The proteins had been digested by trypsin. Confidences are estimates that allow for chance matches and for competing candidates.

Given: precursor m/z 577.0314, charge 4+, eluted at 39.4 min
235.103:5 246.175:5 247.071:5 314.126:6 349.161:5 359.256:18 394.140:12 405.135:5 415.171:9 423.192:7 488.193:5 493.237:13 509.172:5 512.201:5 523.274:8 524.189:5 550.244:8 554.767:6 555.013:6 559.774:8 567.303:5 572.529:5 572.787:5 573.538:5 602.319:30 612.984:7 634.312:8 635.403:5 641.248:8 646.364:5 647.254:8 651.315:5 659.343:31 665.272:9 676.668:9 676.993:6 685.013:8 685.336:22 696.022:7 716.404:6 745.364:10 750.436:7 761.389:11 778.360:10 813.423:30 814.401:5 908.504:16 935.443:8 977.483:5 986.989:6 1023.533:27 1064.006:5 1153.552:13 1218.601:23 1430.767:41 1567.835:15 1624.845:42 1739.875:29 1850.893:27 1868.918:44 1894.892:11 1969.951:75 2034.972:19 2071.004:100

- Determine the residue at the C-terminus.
  R, that is, arginine.

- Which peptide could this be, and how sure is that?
  AYTTEDGHIVTFRPDLNAER [99%]

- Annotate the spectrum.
  b(2) 235.103
y(13)+++ 523.274
prec-H2O++++ 572.529
prec-NH3++++ 572.787
y(5) 602.319
y(11)++ 659.343
y(19)+++ 745.364
y(7) 814.401
y(10) 1218.601
y(12) 1430.767
y(13) 1567.835
y(14) 1624.845
y(15) 1739.875
y(16)-H2O 1850.893
y(16) 1868.918
y(17) 1969.951
y(18) 2071.004

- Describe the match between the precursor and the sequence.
  The m/z calculates to 577.0356, so the error is -7.4 ppm.

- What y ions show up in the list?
  y5, y7, y10, y11, y12, y13, y14, y15, y16, y17, y18 and y19.

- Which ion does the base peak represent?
  Ion: y(18). m/z: 2071.004. Corresponds to the last 18 residues (TTEDGHIVTFRPDLNAER), charge 1+.

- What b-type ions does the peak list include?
  b2.